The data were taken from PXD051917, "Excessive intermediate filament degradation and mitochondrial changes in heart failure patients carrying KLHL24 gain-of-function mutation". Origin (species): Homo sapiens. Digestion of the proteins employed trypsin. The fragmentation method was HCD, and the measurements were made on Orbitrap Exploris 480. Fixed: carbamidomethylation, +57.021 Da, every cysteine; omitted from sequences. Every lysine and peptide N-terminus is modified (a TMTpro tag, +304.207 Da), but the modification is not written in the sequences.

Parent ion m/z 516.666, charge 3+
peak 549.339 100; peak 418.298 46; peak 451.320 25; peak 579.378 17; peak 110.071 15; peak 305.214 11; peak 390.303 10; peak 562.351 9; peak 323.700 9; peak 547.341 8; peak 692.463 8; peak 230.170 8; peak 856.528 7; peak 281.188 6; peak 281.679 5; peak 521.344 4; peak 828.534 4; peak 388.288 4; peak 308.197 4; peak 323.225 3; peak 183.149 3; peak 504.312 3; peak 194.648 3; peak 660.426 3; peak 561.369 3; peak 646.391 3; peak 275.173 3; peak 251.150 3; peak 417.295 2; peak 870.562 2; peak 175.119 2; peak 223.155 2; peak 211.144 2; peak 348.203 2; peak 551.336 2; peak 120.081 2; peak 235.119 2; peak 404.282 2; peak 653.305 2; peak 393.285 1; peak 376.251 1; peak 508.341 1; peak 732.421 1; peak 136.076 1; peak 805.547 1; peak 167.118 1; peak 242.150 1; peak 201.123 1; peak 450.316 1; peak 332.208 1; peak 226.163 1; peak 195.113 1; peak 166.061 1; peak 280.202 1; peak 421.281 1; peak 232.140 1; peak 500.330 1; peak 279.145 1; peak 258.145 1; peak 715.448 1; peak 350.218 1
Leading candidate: LMPPLIQK
Assignment confidence: 0.99
Modified residues: only the fixed ones
Elemental formula: C60[13C]14H128N12[15N]4O16S
Calculated monoisotopic mass: 1546.9766 Da
Backbone bonds with an ion: 7 of 7
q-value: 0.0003
Assignments: b2 at 549.339 | b1 at 418.298 | y1 at 451.320 | y2 at 579.378 | tag ion at 305.214 | a1 at 390.303 | y2-NH3 at 562.351 | y3 at 692.463 | b5 at 856.528 | y2-NH3^2 at 281.679 | a2 at 521.344 | a5 at 828.534 | int(PPL) at 308.197 | int(PL-CO) at 183.149 | y2-H2O at 561.369 | b3 at 646.391 | int(PL) at 211.144 | y4 at 805.547 | int(PP-CO) at 167.118 | int(IQ) at 242.150 | y1^2 at 226.163 | int(PP) at 195.113 | int(PPLI) at 421.281 | y6^2 at 500.330